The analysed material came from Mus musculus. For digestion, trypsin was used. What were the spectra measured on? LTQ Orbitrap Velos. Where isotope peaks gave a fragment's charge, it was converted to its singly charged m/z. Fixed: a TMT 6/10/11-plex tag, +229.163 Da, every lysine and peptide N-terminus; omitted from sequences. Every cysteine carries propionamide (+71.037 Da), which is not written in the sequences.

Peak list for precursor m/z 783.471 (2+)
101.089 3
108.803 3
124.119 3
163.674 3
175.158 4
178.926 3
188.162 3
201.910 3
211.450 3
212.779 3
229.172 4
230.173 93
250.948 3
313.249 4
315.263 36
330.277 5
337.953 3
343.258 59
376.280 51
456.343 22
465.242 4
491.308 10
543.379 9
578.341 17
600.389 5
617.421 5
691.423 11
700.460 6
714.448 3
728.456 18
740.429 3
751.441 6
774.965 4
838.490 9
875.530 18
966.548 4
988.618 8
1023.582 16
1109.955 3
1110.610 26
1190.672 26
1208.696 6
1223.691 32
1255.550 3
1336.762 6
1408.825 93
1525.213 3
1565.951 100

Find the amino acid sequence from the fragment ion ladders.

The precursor appears at m/z 783.471 with charge 2+; its neutral mass is 1564.927 Da.

The y-ion series, read from the C-terminus, with a start of 19.018 (water plus a proton):
y1 376.280: +357.262 = K(+229.16)
y2 491.308: +115.028 = D
y3 578.341: +87.033 = S
y4 691.423: +113.082 = L/I
y5 838.490: +147.067 = F
y6 966.548: +128.058 = Q
y7 1023.582: +57.034 = G
y8 1110.610: +87.028 = S
y9 1223.691: +113.081 = L/I
Between the last y ion and the whole peptide (MH+): 342.24 = L/I with the terminal +229.16

Take a proton (1.007) as the start and read the b series from the N-terminus:
b1 343.258: +342.251 = L/I with the terminal +229.16
b2 456.343: +113.085 = L/I
b3 543.379: +87.036 = S
b4 600.389: +57.010 = G
b5 728.456: +128.067 = Q
b6 875.530: +147.074 = F
b7 988.618: +113.088 = L/I
b9 1190.672: +202.054 = a gap that fits D + S (order open)
Interval from the last b ion to the full peptide (MH+ less H2O): 357.25 = K(+229.16)

The spectrum is assigned to IISGQFLSDK, calculated mass 1564.923 Da. The masses do not tell L from I, so that choice is not read from the ladders.

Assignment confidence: confident
Annotated peaks:
* 376.280 = y1
* 491.308 = y2
* 578.341 = y3
* 691.423 = y4
* 838.490 = y5
* 966.548 = y6
* 1023.582 = y7
* 1110.610 = y8
* 1223.691 = y9
* 343.258 = b1
* 456.343 = b2
* 543.379 = b3
* 600.389 = b4
* 728.456 = b5
* 875.530 = b6
* 988.618 = b7
* 1190.672 = b9
* 315.263 = a1
* 700.460 = a5
* 774.965 = precursor-NH3++
* 1565.951 = precursor
* 230.173 = whole tag